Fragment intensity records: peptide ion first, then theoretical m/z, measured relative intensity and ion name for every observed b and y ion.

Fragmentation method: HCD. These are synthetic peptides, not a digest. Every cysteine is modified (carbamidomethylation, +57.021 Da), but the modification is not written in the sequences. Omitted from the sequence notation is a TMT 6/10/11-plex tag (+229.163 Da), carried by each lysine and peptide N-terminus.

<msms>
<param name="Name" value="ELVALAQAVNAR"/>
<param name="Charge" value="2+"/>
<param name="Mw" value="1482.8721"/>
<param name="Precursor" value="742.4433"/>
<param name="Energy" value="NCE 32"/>
<mzs>175.119 246.156 359.213 360.199 459.267 472.297 530.305 571.365 642.402 658.363 729.400 755.486 826.524 842.484 913.521 954.582 1012.590 1025.619 1124.688 1125.674 1238.731 1309.768</mzs>
<intensities>31 4 64 9 6 60 10 73 61 16 52 65 41 39 100 24 67 27 18 76 6 17</intensities>
<assignment>"y1" "y2" "b1" "y3" "y4" "b2" "y5" "b3" "b4" "y6" "y7" "b5" "b6" "y8" "y9" "b7" "y10" "b8" "b9" "y11" "b10" "b11"</assignment>
</msms>

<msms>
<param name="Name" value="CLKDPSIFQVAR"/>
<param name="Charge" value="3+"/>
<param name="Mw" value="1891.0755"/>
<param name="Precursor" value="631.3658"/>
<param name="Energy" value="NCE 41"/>
<mzs>175.119 246.156 345.224 390.201 430.775 473.283 488.289 503.285 536.815 580.331 620.352 636.873 695.406 710.407 733.436 751.948 774.436 820.468 859.489 917.520 975.570 1032.547</mzs>
<intensities>32 3 5 16 6 6 86 6 3 27 7 20 3 12 3 4 11 15 3 100 4 4</intensities>
<assignment>"y1" "y2" "y3" "b1" "b3++" "y4" "b4++" "b2" "b5++" "b6++" "y5" "b7++" "y10++" "b8++" "y6" "y11++" "b9++" "y7" "b11++" "y8" "b4" "y9"</assignment>
</msms>

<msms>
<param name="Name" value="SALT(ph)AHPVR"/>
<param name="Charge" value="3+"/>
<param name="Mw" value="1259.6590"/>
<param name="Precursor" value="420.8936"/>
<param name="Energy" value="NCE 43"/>
<mzs>175.119 186.124 254.653 274.187 317.202 371.240 388.239 501.323 508.299 579.336</mzs>
<intensities>79 3 5 11 32 100 76 29 12 5</intensities>
<assignment>"y1" "y3++" "y4++" "y2" "b1" "y3" "b2" "b3" "y4" "y5"</assignment>
</msms>

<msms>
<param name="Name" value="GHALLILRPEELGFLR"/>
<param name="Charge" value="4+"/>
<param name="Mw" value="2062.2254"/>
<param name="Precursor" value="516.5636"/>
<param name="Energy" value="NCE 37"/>
<mzs>175.119 212.629 248.147 287.192 288.203 304.690 361.232 424.251 435.271 480.761 492.293 495.288 558.812 605.377 608.372 615.354 665.414 671.896 721.456 728.438 729.935 734.420 784.980 786.477 814.988 820.498 863.462 960.515</mzs>
<intensities>16 49 39 8 3 19 6 73 2 3 11 64 6 9 19 38 2 76 4 100 9 6 25 1 3 6 1 21</intensities>
<assignment>"y1" "b2++" "b3++" "b1" "y2" "b4++" "b5++" "b2" "y3" "y8++" "y4" "b3" "y9++" "y5" "b4" "y10++" "b10++" "y11++" "b5" "y12++" "b11++" "y6" "y13++" "b12++" "b13++" "y14++" "y7" "y8"</assignment>
</msms>

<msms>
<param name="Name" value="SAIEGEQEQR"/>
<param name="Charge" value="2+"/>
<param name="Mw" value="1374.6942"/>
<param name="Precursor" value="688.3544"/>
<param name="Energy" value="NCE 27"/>
<mzs>175.119 303.178 317.202 388.239 501.323 560.279 630.366 746.343 816.430 875.385 944.489 988.469 1059.506 1073.531 1201.590</mzs>
<intensities>29 100 19 20 32 39 64 44 53 21 20 18 19 82 19</intensities>
<assignment>"y1" "y2" "b1" "b2" "b3" "y4" "b4" "y6" "b6" "y7" "b7" "y8" "y9" "b8" "b9"</assignment>
</msms>